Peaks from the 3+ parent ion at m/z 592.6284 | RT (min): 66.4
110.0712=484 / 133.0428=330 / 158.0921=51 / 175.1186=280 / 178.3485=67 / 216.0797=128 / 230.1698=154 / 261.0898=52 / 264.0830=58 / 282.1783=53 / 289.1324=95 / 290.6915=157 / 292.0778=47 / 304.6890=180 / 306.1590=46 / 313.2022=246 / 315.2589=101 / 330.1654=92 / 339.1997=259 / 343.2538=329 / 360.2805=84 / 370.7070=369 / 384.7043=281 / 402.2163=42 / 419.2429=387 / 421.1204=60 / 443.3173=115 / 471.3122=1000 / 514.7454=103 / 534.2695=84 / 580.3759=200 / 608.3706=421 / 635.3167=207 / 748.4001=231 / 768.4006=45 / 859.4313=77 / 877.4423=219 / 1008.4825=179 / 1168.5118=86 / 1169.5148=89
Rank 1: [+229.1629]-LQHC[+57.0215]MELTDLMR
Conf.: 0.99
Other possibilities: none
Molecular formula: C71[13C]4H127N20[15N]O22S3
Mass error: -5.5 ppm
Share of listed intensity explained: 82%
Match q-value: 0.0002
Neutral mass: 1774.863 Da
Order taken from the database: none
Matched peaks:
mz,ion
110.0712,H immonium
133.0428,C(cam) immonium
158.0921,y1-NH3
175.1186,y1
230.1698,whole tag
261.0898,internal ME
264.0830,internal C[+57.0215]M-CO
289.1324,y2-NH3
292.0778,internal C[+57.0215]M
304.6890,b3++
306.1590,y2
315.2589,a1
330.1654,internal LTD
343.2538,b1
384.7043,b4++
402.2163,y3-NH3
419.2429,y3
421.1204,internal C[+57.0215]ME
443.3173,a2
471.3122,b2
514.7454,b6++
534.2695,y4
580.3759,a3
608.3706,b3
635.3167,y5
748.4001,y6
768.4006,b4
859.4313,y7-H2O
877.4423,y7
1008.4825,y8
1168.5118,y9
1169.5148,y9 M+1

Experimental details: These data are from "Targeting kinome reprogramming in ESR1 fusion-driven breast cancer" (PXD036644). The study covers Homo sapiens and Mus musculus. Conditions of this sample: material: patient-derived xenograft tumor; clinical group: ER-positive breast cancer; fraction: 05. Digest: trypsin. Instrument: LTQ Orbitrap, HCD.